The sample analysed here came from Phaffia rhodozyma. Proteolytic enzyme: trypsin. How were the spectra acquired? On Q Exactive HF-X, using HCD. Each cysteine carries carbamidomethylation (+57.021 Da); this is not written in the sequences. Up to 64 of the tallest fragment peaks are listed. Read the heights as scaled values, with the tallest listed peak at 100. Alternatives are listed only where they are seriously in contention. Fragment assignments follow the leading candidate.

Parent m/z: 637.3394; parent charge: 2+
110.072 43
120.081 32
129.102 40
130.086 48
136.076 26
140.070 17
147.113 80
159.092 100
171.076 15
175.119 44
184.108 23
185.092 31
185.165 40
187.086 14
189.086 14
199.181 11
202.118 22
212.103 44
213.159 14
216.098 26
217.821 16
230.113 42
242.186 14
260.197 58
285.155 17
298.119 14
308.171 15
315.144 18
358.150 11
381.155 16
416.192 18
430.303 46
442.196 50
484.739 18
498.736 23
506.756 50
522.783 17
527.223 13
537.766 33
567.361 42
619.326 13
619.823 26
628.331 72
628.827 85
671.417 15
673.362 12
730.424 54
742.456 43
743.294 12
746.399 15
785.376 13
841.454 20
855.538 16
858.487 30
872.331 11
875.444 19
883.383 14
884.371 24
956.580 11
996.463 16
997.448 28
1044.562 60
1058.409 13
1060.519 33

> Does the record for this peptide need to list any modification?
Negative.

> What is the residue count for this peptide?
10 residues long.

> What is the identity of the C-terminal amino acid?
Residue: lysine (K).

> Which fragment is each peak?
147.113 [y(1) +K], 260.197 [y(2) +I], 430.303 [y(4) +GI], 567.361 [y(5) +H], 730.424 [y(6) +Y], 858.487 [y(7) +Q], 1044.562 [y(8) +W], 522.783 [y(8)++], 230.113 [b(2) +QT], 416.192 [b(3) +W], 129.102 [y(1)-H2O], 130.086 [y(1)-NH3], 242.186 [y(2)-H2O], 841.454 [y(7)-NH3], 212.103 [b(2)-H2O], 527.223 [b(4)-NH3], 883.383 [b(7)-H2O], 884.371 [b(7)-NH3], 442.196 [b(7)-H2O++], 996.463 [b(8)-H2O], 997.448 [b(8)-NH3], 498.736 [b(8)-H2O++], 202.118 [a(2)], 628.331 [p-H2O++], 628.827 [p-NH3++], 308.171 [int HGI], 315.144 [int WQ], 358.150 [int YHG], 110.072 [imm(H)], 136.076 [imm(Y)], 159.092 [imm(W)]

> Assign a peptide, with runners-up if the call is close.
QTWQYHGIIK [99%]

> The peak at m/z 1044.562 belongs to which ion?
At m/z 1044.562 the ion is y(8), which denotes the last 8 residues (WQYHGIIK), charge 1+.